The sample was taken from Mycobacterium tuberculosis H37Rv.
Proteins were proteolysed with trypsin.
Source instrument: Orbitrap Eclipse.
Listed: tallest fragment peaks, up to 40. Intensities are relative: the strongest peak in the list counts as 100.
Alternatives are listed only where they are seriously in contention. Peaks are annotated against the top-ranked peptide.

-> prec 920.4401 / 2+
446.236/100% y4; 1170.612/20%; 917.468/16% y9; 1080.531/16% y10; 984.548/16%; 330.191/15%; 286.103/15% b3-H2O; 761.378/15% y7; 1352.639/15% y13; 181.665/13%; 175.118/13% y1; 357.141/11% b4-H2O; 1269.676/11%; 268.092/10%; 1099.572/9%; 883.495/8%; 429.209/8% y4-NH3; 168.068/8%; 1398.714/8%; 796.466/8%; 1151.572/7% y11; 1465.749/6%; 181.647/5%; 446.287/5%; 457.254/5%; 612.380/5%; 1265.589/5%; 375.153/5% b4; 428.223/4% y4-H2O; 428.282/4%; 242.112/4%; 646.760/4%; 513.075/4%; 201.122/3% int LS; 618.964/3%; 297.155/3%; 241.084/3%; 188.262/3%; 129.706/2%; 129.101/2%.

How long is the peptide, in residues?
18 residues.

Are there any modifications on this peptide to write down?
Modifications to report: none.

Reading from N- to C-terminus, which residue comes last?
Arginine, written R.

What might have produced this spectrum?
DSTALSNAYGVSLDPSSR
Certainty: almost certain, 99%
Probably co-isolated: GGSLQEVADTSPSPVGAIR, 2+, precursor 920.97. Ions: 612.380: y6 | 796.466: y8 | 883.495: y9 | 984.548: y10 | 1099.572: y11 | 1170.612: y12 | 1269.676: y13 | 1398.714: y14